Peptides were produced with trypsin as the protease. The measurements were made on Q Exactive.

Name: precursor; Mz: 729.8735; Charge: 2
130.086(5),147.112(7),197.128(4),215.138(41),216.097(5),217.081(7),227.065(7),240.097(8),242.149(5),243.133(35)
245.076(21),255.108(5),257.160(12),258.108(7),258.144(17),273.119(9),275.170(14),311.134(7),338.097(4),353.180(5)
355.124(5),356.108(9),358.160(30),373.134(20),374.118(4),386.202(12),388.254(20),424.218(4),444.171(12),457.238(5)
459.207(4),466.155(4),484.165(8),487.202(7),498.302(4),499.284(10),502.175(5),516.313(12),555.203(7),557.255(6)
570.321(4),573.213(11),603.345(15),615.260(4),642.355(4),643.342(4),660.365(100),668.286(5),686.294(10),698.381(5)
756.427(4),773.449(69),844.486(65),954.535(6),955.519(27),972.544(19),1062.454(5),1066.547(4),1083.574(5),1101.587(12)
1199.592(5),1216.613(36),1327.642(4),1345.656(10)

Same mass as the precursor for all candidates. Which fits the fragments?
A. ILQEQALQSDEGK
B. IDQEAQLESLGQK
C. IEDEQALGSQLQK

Selected: C, IEDEQALGSQLQK.

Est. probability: 99%
Peak annotations:
| m/z | ion |
|---|---|
| 130.086 | y1-17 |
| 147.112 | y1 |
| 215.138 | a2 |
| 216.097 | internal SQ |
| 217.081 | internal ED-28 |
| 227.065 | internal ED-18 |
| 240.097 | internal EQ-18 |
| 242.149 | internal QL |
| 243.133 | b2 |
| 245.076 | internal ED |
| 255.108 | internal GSQ-18 |
| 257.160 | y2-18 |
| 258.108 | internal EQ |
| 258.144 | y2-17 |
| 273.119 | internal GSQ |
| 275.170 | y2 |
| 355.124 | internal DEQ-18 |
| 356.108 | internal EDE-18 |
| 358.160 | b3 |
| 373.134 | internal DEQ |
| 374.118 | internal EDE |
| 386.202 | internal LGSQ |
| 388.254 | y3 |
| 444.171 | internal DEQA |
| 457.238 | internal SQLQ |
| 459.207 | a4 |
| 487.202 | b4 |
| 498.302 | y4-18 |
| 499.284 | y4-17 |
| 502.175 | internal EDEQ |
| 516.313 | y4 |
| 603.345 | y5 |
| 615.260 | b5 |
| 642.355 | y6-18 |
| 643.342 | y6-17 |
| 660.365 | y6 |
| 668.286 | b6-18 |
| 686.294 | b6 |
| 756.427 | y7-17 |
| 773.449 | y7 |
| 844.486 | y8 |
| 954.535 | y9-18 |
| 955.519 | y9-17 |
| 972.544 | y9 |
| 1083.574 | y10-18 |
| 1101.587 | y10 |
| 1199.592 | y11-17 |
| 1216.613 | y11 |
| 1327.642 | y12-18 |
| 1345.656 | y12 |